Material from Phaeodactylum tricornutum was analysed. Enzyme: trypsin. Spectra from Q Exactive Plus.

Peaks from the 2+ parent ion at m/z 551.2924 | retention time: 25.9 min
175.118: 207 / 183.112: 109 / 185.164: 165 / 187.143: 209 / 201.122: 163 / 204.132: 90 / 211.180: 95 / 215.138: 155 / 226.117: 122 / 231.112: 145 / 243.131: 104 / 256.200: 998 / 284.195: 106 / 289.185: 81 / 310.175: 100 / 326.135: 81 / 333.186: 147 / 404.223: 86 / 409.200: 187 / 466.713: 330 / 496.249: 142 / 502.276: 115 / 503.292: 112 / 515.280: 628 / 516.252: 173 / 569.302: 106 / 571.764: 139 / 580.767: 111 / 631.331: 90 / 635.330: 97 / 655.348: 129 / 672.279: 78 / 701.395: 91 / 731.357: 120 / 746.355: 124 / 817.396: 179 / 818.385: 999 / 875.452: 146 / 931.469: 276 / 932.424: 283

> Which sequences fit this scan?
#1 (cam)-LLSTDPEAAK	85%

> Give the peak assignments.
201.122 y2-NH3; 256.200 a2; 284.195 b2; 289.185 y3; 515.280 y5; 731.357 y7; 818.385 y8; 931.469 y9

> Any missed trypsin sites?
It has none.

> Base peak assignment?
m/z 818.385 corresponds to y8, i.e. the last 8 residues (STDPEAAK), charge 1+.

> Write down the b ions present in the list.
b2.

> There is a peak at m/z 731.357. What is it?
The ion at m/z 731.357 is y7, corresponding to the last 7 residues (TDPEAAK), charge 1+.